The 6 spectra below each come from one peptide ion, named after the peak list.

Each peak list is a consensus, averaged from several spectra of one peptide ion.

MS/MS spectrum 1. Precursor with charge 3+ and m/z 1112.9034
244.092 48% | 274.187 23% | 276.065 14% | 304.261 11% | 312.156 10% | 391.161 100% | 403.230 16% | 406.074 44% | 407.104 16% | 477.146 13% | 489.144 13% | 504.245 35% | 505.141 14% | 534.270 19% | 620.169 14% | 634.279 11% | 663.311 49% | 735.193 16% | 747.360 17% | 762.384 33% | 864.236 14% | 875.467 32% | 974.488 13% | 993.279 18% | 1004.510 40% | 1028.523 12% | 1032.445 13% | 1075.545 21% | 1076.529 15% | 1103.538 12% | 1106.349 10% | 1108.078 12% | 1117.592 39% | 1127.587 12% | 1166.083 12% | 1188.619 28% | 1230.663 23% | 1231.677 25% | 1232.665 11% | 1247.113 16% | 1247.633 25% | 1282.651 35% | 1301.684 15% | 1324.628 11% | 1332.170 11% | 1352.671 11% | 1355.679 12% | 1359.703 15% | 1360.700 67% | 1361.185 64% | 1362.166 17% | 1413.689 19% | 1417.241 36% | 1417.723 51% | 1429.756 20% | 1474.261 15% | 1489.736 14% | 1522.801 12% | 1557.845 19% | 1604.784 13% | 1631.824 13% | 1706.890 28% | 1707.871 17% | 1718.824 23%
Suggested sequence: NEFIIGVAYDSDIDQVKQILTNIIQSEDR 99%
Fragment ions:
mz,ion
244.09,b2
391.16,b3
504.25,b4
634.28,y5
747.36,y6
974.49,y8
1075.55,y9
1108.08,y19++
1188.62,y10
1247.11,y21++
1247.63,y21++ isotope
1282.65,y22++
1301.68,y11
1324.63,b12
1332.17,y23++
1360.70,y24++
1361.19,y24++ isotope
1417.24,y25++
1417.72,y25++ isotope
1429.76,y12
1557.85,y13

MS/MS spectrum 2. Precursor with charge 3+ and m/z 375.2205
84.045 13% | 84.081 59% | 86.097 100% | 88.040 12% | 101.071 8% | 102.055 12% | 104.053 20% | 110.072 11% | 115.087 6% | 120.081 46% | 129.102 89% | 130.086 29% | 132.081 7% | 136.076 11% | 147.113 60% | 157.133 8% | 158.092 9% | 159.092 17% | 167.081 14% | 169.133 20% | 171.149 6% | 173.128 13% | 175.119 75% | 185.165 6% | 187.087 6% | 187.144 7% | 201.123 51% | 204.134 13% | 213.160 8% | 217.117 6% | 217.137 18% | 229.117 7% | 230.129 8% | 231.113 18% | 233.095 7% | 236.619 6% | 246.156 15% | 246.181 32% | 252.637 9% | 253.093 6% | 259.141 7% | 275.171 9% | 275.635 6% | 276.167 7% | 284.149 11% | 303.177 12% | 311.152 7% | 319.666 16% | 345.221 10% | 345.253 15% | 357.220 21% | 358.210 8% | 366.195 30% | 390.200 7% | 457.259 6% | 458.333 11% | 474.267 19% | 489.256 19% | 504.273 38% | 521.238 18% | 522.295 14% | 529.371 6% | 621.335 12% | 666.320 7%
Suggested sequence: N(deam)HKDVAIVVK 99%
Fragment ions:
mz,ion
84.08,immonium K-NH3
86.10,immonium L/I
88.04,a1
110.07,immonium H
129.10,y1-H2O
130.09,y1-NH3
147.11,y1
173.13,y3++
246.18,y2
253.09,b2
345.25,y3
458.33,y4
529.37,y5
666.32,b6

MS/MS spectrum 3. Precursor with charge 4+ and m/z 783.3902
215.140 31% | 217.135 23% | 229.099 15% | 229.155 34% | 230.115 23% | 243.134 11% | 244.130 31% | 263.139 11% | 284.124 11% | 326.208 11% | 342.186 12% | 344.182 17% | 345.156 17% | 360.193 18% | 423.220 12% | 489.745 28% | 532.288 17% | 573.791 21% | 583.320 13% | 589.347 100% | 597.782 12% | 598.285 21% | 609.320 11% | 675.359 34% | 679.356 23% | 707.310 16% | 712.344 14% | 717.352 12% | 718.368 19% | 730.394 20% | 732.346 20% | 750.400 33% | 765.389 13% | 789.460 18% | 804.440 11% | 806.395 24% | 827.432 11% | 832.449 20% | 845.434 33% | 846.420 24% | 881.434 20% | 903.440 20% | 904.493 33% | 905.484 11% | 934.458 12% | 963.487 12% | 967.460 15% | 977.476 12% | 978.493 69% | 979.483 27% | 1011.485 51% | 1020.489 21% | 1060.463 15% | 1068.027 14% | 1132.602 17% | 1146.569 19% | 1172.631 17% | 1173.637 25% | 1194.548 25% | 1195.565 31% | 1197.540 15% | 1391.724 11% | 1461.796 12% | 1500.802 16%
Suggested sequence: NRYGALMQTISGVHYNFSLPMAFWQAK 90%
Fragment ions:
mz,ion
244.13,internal-SGV
342.19,internal-LPM
489.75,y8++
532.29,y4
609.32,b11-H2O++
675.36,b6
679.36,y5
718.37,b19+++
750.40,y6
806.40,b7
846.42,b15++
881.43,y7
903.44,b16++
934.46,b8
978.49,y8
979.48,y8 isotope
1011.49,b18-H2O++
1020.49,b18++
1068.03,b19-H2O++
1391.72,b13

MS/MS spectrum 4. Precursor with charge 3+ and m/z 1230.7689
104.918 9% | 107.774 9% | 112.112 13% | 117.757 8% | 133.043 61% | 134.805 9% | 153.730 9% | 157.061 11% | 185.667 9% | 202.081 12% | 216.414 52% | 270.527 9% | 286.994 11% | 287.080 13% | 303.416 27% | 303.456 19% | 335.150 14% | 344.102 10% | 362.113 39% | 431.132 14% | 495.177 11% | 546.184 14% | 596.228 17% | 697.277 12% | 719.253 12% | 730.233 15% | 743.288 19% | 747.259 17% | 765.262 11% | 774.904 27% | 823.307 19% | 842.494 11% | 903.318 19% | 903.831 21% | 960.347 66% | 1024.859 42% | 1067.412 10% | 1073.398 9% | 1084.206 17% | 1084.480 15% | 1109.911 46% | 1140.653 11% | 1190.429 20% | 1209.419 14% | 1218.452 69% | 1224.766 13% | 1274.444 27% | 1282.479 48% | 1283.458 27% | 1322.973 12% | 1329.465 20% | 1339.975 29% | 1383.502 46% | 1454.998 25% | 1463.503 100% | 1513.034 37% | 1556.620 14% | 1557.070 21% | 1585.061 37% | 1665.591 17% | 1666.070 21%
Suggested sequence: NSC(cam)C(cam)GSVC(cam)SDQGC(cam)GLENC(cam)C(cam)RPSC(cam)C(cam)QTTC(cam)C(cam)R 99%
Fragment ions:
mz,ion
133.04,immonium C(cam)
202.08,b2
335.15,y2
344.10,b3-H2O
362.11,b3
495.18,y3
596.23,y4
697.28,y5
743.29,y11++
747.26,b7-H2O
765.26,b7
823.31,y12++
903.32,y13++
903.83,y13++ isotope
960.35,y14++
1024.86,y15++
1109.91,y17++
1209.42,y19-H2O++
1218.45,y19++
1224.77,precursor-H2O+++
1282.48,y20++
1329.47,y10
1339.98,y21++
1383.50,y22++
1455.00,y23-NH3++
1463.50,y23++
1513.03,y24++
1585.06,y26++

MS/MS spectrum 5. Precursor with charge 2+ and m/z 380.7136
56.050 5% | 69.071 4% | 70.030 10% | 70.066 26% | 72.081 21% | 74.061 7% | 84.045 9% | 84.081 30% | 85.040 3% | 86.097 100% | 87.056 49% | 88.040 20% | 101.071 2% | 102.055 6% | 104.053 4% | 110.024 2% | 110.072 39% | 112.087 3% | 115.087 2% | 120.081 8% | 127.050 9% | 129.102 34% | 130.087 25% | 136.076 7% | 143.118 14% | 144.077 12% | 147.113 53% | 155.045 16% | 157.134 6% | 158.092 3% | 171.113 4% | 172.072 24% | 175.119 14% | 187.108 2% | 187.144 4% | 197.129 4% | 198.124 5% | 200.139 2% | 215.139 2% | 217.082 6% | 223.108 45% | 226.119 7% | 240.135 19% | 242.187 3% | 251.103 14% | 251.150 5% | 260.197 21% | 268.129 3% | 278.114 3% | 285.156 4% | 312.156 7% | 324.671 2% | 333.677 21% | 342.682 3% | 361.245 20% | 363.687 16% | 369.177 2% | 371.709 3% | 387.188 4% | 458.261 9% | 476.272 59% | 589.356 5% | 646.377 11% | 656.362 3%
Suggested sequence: NGIDTLK 99%
Fragment ions:
mz,ion
74.06,immonium T
84.08,immonium K-NH3
86.10,immonium L/I
87.06,a1
88.04,immonium D
129.10,y1-H2O
130.09,y1-NH3
143.12,internal-GI-CO
144.08,a2
147.11,y1
155.05,b2-NH3
171.11,internal-GI
172.07,b2
187.14,internal-TL-CO
197.13,internal-TL-H2O
215.14,internal-TL
217.08,internal-DT
242.19,y2-H2O
260.20,y2
268.13,b3-NH3
285.16,b3
361.25,y3
371.71,precursor-H2O++
387.19,internal-GIDT
458.26,y4-H2O
476.27,y4
589.36,y5
646.38,y6

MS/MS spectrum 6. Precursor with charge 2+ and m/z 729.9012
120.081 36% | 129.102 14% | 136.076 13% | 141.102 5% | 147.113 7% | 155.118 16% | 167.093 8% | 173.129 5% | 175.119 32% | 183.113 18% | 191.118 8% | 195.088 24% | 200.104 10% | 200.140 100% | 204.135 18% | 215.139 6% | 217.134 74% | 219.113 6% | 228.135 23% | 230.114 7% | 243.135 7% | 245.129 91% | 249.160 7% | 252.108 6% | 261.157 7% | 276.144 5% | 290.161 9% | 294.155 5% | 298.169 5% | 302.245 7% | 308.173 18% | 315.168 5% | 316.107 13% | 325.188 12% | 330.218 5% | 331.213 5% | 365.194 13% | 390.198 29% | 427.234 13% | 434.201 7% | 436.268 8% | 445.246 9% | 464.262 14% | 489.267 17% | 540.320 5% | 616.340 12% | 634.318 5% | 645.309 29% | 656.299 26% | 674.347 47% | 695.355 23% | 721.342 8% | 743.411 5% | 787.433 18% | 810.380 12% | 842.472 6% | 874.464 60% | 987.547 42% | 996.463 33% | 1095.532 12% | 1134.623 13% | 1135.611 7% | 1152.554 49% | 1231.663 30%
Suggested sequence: NLPFISLGQVGEGK 99%
Fragment ions:
mz,ion
120.08,immonium F
129.10,y1-H2O
147.11,y1
200.14,a2
204.14,y2
217.13,internal-PF-CO
228.14,b2
245.13,internal-PF
261.16,internal-FI
315.17,y3-H2O
325.19,b3
390.20,y4
445.25,internal-PFIS
489.27,y5
616.34,y12++
674.35,y7
787.43,y8
842.47,b8
874.46,y9
987.55,y10
1134.62,y11
1135.61,y11 isotope
1231.66,y12

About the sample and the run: The sample was prepared from Escherichia coli. Fragmentation was carried out by HCD.